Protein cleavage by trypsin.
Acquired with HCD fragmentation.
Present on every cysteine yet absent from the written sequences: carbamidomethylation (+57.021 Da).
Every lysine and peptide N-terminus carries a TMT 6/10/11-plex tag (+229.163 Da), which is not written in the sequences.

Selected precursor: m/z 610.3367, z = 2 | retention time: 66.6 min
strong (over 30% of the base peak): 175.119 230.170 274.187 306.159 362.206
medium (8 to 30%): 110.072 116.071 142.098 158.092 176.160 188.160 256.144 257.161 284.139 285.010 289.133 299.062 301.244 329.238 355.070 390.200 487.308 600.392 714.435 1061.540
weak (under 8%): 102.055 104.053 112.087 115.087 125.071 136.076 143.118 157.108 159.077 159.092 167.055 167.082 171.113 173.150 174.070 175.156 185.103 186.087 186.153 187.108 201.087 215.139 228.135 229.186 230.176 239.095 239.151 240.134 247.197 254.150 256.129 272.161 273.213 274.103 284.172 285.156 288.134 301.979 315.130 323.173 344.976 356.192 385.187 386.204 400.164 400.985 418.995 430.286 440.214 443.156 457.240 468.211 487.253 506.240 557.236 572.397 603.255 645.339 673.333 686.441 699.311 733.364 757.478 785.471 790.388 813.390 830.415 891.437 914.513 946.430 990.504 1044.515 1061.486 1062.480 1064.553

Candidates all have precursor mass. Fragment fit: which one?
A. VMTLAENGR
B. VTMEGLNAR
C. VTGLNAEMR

C = VTGLNAEMR. Matched b and y ions: 3 for A, 5 for B and 13 for C.

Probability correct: 99%
Marked peaks:
102.055 → imm E
104.053 → imm M
112.087 → imm R-17
157.108 → y1-18
158.092 → y1-17
175.119 → y1
230.170 → tag ion
254.150 → internal-TGL-18
272.161 → internal-TGL
285.156 → internal-GLN
289.133 → y2-17
301.244 → a1
306.159 → y2
315.130 → internal-NAE
329.238 → b1
356.192 → internal-GLNA
386.204 → internal-TGLN
430.286 → b2
487.308 → b3
506.240 → y4
572.397 → a4
600.392 → b4
603.255 → y5-17
686.441 → a5
714.435 → b5
733.364 → y6
757.478 → a6
785.471 → b6
790.388 → y7
891.437 → y8
914.513 → b7